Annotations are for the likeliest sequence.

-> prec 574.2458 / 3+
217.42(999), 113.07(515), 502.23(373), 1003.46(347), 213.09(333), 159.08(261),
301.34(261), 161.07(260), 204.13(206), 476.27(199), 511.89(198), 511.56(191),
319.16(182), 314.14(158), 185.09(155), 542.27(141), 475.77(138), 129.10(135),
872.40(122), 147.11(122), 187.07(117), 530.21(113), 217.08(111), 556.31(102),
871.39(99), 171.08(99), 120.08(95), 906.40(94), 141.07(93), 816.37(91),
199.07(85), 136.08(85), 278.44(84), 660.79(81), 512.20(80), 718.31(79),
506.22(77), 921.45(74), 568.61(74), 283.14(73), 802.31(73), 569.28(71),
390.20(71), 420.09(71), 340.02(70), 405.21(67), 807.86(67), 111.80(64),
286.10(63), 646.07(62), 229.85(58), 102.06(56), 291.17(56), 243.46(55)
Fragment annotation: 147.11 y1+ +K, 204.13 y2+ +G, 291.17 y3+ +S, 405.21 y4+ +N, 542.27 y5+ +H, 906.40 y8+ +SNY, 1003.46 y9+ +P, 502.23 y9++, 660.79 y12++ +TSE, 718.31 y13++ +D, 511.56 y14+++ +P, 129.10 y1-H2O+, 161.07 a2+, 314.14 internal-PDT, 530.21 internal-PDTSE, 102.06 immonium E, 136.08 immonium Y, 511.89 y14+++ M+1
Putative peptide: GMPDTSEPSNYHNSGK, probability 99%
Theoretical neutral mass: 1719.7159 Da; Precursor mass error: -0.2 ppm; Share of listed intensity explained: 34%; Bond coverage: 10 of 15; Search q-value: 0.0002; Species: Mus musculus; Observed mass: 1719.716 Da; Order not fixed by the main ion series: G1-M2, T5-E7, S9-Y11

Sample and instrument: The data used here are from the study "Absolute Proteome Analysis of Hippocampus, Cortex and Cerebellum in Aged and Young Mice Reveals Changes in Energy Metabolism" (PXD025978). This sample is of Mus musculus origin. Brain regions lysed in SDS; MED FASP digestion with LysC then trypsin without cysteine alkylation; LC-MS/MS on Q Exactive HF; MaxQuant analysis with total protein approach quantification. Recorded for this sample: strain: C57BL/10J; extract: SDS lysate, MED FASP LysC and trypsin digest. Proteolysis: trypsin. Spectra from Q Exactive HF, fragmentation method HCD.